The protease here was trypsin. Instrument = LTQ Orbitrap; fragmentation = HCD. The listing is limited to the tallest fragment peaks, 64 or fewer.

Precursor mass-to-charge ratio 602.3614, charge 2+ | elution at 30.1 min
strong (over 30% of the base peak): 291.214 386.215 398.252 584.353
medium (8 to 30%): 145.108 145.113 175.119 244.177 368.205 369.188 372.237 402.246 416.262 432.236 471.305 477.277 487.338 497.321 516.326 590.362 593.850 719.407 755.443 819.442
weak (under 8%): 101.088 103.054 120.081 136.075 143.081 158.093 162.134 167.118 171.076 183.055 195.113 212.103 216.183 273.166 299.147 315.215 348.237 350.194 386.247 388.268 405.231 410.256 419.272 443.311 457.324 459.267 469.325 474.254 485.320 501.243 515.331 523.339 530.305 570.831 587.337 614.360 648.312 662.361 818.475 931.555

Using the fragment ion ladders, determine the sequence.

In neutral form, the 2+ precursor at m/z 602.3614 has a mass of 1202.708 Da.

y ions, from the C-terminus, starting at water plus a proton (19.018):
y1 291.214: +272.196 = K(+144.10)
y2 477.277: +186.063 = E(+57.02)
y3 590.362: +113.085 = L/I
y4 719.407: +129.045 = E
y5 818.475: +99.068 = V
y6 931.555: +113.080 = L/I
Whole peptide (MH+) minus the last y ion: 272.16 = Q with the terminal +144.10

The b ladder begins at 1.007 (a proton) and is read from the N-terminus:
b1 273.166: +272.159 = Q with the terminal +144.10
b2 386.247: +113.081 = L/I
b3 485.320: +99.073 = V
b4 614.360: +129.040 = E
Delta (MH+ - H2O - last b): 571.34 = an open gap

Assigned peptide [+144.1021]-QLVEIE[+57.0215]K[+144.1021], theoretical mass 1202.711 Da. These steps cannot tell L from I.

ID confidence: 0.90
Assigned peaks:
291.214  y1
145.108  cleaved tag
477.277  y2
590.362  y3
593.850  prec-NH3²⁺
719.407  y4
485.320  b3
273.166  b1
818.475  y5
614.360  b4
459.267  y2-H2O
386.247  b2
931.555  y6
457.324  a3